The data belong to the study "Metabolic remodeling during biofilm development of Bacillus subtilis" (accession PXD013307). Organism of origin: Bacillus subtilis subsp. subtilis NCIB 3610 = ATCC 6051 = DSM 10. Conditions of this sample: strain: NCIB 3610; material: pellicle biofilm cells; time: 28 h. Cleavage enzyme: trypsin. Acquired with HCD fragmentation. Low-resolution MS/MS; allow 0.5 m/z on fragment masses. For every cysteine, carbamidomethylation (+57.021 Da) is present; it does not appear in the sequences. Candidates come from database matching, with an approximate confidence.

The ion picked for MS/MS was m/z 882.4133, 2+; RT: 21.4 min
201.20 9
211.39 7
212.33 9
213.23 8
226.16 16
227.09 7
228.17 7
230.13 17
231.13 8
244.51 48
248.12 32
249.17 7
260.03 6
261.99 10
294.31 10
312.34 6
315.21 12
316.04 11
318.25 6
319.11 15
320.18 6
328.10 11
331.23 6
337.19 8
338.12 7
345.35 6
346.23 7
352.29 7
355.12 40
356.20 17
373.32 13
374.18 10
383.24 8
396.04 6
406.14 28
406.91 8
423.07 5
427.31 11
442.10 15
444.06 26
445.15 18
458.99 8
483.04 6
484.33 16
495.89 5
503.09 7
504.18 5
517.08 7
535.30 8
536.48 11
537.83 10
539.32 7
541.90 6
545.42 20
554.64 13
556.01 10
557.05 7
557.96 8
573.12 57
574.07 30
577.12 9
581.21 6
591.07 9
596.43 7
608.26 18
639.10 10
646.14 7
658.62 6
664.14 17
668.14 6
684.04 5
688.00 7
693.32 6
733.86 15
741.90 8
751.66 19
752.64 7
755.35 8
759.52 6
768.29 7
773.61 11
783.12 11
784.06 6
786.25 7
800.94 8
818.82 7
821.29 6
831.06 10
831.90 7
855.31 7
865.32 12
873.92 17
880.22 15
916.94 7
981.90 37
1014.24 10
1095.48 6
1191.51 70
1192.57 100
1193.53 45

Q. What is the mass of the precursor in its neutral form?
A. 1762.812 Da; that is (m/z − 1.00728) times 2.

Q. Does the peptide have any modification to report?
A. None to report.

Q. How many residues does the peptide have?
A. 16 residues.

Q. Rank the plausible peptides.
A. {"KDEAEPITESEESATK": "secure"}

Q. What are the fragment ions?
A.
b2-H2O: 226.16
y2-H2O: 230.13
y2: 248.12
y3: 319.11
b3-H2O: 355.12
b3: 373.32
y4: 406.14
b4: 444.06
y5: 535.30
b5-NH3: 556.01
b5: 573.12
y6-H2O: 646.14
y6: 664.14
a7: 755.35
b7: 783.12
b7 13C: 784.06
y8: 880.22
y11: 1191.51